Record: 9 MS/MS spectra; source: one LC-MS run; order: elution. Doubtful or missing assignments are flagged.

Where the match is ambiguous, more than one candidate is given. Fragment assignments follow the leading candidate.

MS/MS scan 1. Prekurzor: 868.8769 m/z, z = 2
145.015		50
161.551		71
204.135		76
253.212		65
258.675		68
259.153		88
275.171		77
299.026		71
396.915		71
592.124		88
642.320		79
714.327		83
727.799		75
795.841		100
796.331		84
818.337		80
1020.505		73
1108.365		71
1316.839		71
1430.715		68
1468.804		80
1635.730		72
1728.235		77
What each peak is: no ion series assigned
Match: no confident match

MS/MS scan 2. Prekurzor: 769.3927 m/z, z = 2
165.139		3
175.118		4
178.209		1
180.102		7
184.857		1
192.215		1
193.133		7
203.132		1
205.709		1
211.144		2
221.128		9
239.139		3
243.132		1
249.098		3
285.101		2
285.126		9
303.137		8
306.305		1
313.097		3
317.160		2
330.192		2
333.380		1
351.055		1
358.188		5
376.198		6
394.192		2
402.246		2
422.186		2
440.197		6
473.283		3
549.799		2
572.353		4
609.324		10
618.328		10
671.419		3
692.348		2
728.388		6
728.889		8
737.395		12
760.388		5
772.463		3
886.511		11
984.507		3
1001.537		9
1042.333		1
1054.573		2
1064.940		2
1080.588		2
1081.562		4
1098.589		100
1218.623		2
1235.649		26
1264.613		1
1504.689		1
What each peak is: no ion series assigned
Match: no reliable match

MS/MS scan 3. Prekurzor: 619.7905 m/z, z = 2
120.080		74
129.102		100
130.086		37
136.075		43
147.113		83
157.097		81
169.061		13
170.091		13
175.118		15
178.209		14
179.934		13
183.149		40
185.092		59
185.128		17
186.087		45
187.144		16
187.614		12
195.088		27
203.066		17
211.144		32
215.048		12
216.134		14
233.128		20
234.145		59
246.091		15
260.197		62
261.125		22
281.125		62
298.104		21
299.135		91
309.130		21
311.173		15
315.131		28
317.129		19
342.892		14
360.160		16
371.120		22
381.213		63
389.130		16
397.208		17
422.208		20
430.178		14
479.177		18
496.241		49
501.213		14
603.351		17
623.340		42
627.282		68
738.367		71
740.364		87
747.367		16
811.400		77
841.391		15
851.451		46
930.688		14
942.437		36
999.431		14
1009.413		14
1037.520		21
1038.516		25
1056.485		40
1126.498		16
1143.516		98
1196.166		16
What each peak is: no ion series assigned
Match: no confident match

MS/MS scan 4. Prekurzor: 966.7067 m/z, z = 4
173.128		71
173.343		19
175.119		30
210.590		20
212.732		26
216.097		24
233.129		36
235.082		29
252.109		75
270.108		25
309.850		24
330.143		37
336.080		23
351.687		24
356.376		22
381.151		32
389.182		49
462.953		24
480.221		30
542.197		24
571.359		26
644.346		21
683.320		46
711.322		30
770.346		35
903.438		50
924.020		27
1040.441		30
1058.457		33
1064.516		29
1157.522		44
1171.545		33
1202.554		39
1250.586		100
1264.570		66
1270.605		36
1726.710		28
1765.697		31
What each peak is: no ion series assigned
Match: unidentified

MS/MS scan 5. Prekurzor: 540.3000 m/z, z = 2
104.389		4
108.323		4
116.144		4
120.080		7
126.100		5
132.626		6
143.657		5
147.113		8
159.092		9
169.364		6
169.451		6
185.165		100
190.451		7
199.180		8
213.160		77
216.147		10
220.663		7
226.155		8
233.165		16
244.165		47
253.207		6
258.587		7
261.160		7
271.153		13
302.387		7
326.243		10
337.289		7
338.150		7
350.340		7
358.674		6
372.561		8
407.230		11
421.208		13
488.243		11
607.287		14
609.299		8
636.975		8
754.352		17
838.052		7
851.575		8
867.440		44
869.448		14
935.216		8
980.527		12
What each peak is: no ion series assigned
Match: no peptide assigned

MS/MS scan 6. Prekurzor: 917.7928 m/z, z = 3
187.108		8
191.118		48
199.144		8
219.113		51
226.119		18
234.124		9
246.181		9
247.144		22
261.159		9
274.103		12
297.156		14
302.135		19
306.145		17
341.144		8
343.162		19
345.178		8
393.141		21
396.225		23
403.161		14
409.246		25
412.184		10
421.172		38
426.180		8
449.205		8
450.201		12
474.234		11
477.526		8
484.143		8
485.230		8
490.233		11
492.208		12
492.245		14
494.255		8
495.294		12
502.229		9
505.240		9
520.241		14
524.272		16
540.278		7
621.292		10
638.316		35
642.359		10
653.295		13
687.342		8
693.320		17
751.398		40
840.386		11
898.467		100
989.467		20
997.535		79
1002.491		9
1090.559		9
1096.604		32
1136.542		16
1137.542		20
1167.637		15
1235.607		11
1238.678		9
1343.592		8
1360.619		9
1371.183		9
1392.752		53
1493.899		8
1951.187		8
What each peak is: no ion series assigned
Match: no reliable match

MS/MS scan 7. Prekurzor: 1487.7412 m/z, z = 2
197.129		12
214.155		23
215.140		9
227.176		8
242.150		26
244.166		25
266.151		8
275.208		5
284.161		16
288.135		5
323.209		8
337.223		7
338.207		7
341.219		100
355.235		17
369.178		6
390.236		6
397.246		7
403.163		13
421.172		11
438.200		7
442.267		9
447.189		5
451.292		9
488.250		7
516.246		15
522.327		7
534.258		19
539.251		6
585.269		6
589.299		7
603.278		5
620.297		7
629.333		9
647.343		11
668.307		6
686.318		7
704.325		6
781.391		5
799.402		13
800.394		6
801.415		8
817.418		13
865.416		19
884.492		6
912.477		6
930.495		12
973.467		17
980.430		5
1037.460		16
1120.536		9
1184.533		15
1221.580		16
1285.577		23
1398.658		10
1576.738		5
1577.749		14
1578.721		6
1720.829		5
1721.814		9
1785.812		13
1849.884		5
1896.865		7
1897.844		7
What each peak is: no ion series assigned
Match: no reliable match

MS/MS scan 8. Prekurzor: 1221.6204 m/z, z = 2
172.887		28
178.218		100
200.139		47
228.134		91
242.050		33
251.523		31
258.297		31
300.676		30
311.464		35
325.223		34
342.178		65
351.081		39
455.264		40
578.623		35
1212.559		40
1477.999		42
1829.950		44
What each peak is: no ion series assigned
Match: not identified

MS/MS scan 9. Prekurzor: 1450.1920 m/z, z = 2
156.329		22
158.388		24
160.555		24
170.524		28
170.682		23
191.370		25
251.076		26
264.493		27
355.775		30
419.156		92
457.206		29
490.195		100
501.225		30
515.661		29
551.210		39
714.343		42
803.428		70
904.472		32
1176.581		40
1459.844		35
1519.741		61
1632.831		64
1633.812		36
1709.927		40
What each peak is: no ion series assigned
Match: unidentified

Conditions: Sample species: Flavobacterium johnsoniae UW101. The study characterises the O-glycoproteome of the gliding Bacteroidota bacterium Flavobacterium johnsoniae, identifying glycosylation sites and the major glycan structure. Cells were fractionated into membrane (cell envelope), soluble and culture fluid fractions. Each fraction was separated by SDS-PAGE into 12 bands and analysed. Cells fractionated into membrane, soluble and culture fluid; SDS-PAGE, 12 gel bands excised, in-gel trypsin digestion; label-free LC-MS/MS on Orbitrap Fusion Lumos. Conditions of this sample: strain: UW101; extract: SDS-PAGE gel bands, trypsin digest. Digestion: trypsin. Spectrometer: Orbitrap Fusion Lumos.